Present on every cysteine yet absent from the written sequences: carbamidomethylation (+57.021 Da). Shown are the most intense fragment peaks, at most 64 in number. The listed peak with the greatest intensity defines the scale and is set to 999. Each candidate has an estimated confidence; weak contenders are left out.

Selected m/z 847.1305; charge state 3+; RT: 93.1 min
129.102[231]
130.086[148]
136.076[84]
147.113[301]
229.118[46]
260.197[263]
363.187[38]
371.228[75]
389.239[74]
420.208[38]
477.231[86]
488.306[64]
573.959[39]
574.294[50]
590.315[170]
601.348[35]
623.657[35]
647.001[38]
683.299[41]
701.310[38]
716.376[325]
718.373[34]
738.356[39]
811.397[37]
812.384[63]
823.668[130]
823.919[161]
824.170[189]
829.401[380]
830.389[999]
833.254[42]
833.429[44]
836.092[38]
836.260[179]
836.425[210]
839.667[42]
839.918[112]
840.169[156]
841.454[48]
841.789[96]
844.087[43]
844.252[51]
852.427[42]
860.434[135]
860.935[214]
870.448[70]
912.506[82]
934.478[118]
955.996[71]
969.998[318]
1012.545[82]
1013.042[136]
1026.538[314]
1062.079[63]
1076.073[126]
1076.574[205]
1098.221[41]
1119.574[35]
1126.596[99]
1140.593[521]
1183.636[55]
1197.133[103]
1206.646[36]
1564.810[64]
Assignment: MVRTIN[Deamidated]LYYNNRTVQAIVELK - 90%
PTMs: deamidation on N6 | Formula: C113H187N31O33S | Precursor mass error: +2.7 ppm
Explained peaks: 129.102 is y1-18; 130.086 is y1-17; 136.076 is Imm-Y; 147.113 is y1; 260.197 is y2; 371.228 is y3-18; 389.239 is y3; 488.306 is y4; 601.348 is b5; 716.376 is b6; 841.454 is prec-17^3; 841.789 is prec-17^3 isotope; 870.448 is b14^2; 912.506 is y15^2; 934.478 is b15^2; 969.998 is b16^2; 1026.538 is b17^2; 1076.073 is b18^2; 1076.574 is b18^2 isotope; 1140.593 is b19^2; 1197.133 is b20^2

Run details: Proteolysis: trypsin. Fragmentation was carried out by HCD, with Orbitrap Exploris 480 as the instrument.